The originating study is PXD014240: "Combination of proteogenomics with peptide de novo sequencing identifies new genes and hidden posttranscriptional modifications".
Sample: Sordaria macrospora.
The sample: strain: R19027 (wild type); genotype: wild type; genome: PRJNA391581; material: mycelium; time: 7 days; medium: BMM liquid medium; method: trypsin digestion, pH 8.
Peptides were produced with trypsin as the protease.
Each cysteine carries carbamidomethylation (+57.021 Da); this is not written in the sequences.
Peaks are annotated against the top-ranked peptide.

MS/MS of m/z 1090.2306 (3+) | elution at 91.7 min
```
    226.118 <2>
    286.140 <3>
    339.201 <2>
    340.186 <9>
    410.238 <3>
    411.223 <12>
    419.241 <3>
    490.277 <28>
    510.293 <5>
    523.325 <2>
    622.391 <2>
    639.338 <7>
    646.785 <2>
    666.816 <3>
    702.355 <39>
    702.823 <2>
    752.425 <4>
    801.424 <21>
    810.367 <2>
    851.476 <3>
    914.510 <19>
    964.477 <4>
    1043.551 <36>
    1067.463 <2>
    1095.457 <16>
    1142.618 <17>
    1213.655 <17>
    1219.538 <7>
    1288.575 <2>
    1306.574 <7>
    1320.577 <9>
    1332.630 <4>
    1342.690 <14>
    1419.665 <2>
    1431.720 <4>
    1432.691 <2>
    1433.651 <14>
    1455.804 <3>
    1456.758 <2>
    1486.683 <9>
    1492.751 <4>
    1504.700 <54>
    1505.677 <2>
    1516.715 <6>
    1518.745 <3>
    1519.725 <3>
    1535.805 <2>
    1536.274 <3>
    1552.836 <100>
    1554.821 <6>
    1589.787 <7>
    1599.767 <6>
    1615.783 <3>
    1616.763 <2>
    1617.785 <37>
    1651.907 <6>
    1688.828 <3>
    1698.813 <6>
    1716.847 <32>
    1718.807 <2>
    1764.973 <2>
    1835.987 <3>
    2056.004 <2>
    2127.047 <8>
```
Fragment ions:
419.241 → y3
490.277 → y4
702.355 → y6
801.424 → y7
914.510 → y8
1043.551 → y9
1142.618 → y10
1213.655 → y11
1342.690 → y12
1552.836 → y14
1651.907 → y15
1764.973 → y16
1535.805 → y28++
286.140 → b3
1095.457 → b10
1320.577 → b12
1433.651 → b13
1504.700 → b14
1617.785 → b15
1716.847 → b16
2056.004 → b19
2127.047 → b20
1486.683 → b14-H2O
1599.767 → b15-H2O
1698.813 → b16-H2O
1067.463 → a10
1589.787 → a15
226.118 → int PQ
339.201 → int PQI
340.186 → int PIE
410.238 → int PQIA
411.223 → int PIEA
510.293 → int PIEAV
523.325 → int PQIAI
622.391 → int PQIAIV
639.338 → int PIEAVE
ID: TPSPTEESEHPQIAIVPIEAVEIVPDAPFR
Probability: 0.99
Mods: none
Theoretical neutral mass: 3267.6663 Da
Precursor error: +1.1 ppm
Share of listed intensity explained: 86%
Bonds covered: 17 of 29
Protein's organism: Sordaria macrospora
Neutral mass: 3267.670 Da
Residues the ladder does not order: T1-P2, P4-H10, P11-Q12, P17-I18, P25-D26, P28-R30